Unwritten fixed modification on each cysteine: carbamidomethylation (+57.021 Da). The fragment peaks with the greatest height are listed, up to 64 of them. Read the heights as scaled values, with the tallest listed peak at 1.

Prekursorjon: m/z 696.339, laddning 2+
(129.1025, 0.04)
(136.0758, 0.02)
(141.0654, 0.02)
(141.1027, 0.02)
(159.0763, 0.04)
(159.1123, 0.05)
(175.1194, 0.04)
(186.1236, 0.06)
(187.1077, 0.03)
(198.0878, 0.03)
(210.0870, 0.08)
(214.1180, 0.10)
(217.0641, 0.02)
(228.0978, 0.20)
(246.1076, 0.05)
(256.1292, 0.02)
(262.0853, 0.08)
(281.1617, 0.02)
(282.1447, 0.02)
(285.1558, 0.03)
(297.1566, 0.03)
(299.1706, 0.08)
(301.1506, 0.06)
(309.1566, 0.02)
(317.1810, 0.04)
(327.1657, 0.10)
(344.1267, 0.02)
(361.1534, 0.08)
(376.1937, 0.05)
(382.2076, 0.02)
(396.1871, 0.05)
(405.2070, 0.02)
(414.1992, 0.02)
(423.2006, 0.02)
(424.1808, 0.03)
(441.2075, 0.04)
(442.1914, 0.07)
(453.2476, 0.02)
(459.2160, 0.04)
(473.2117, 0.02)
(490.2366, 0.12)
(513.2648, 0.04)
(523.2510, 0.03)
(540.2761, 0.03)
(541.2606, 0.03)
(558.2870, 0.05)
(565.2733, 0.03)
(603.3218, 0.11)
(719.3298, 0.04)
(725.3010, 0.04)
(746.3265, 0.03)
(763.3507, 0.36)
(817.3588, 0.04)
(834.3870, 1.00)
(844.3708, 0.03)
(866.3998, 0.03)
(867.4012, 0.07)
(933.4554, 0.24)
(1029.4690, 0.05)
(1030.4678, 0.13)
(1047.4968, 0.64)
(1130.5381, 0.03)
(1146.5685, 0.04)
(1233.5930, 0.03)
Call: ASSVNVACINSNR
Probability correct: 99%
Calculated mass: 1390.6623 Da; Matched intensity: 77%; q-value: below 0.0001; Precursor neutral mass: 1390.663 Da; Residues the ladder does not order: A1-S2, S11-N12
Peak identities:
- y1 +R, 175.1194
- y3 +SN, 376.1937
- y4 +N, 490.2366
- y5 +I, 603.3218
- y6 +C, 763.3507
- y7 +A, 834.3870
- y8 +V, 933.4554
- y9 +N, 1047.4968
- y10 +V, 1146.5685
- y11 +S, 1233.5930
- b2 +AS, 159.0763
- b3 +S, 246.1076
- b5 +VN, 459.2160
- b6 +V, 558.2870
- y4-NH3, 473.2117
- y6-NH3, 746.3265
- y7-NH3, 817.3588
- y9-NH3, 1030.4678
- y10-NH3 2+, 565.2733
- b2-H2O, 141.0654
- b3-H2O, 228.0978
- b4-H2O, 327.1657
- b5-H2O, 441.2075
- b5-NH3, 442.1914
- b6-H2O, 540.2761
- b6-NH3, 541.2606
- SV-CO internal, 159.1123
- VN-CO internal, 186.1236
- SV internal, 187.1077
- VN internal, 214.1180
- NVA internal, 285.1558
- SVN internal, 301.1506
Another precursor seems to contribute: M(ox)NVYFNEASGNK, charge 2, m/z 695.31; its peaks: b2 262.0853, b3 361.1534, y4 405.2070, y7 719.3298, y8 866.3998, y9 1029.4690

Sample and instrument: Sample source (organism): Sordaria macrospora. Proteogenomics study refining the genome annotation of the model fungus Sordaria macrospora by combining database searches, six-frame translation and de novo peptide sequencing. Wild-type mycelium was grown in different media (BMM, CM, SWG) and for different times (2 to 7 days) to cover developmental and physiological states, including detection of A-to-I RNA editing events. Sample details: strain: R19027 (wild type); genotype: wild type; genome: PRJNA391581; material: mycelium; time: 7 days; medium: BMM liquid medium; method: trypsin digestion, pH 8. The digest was prepared with trypsin.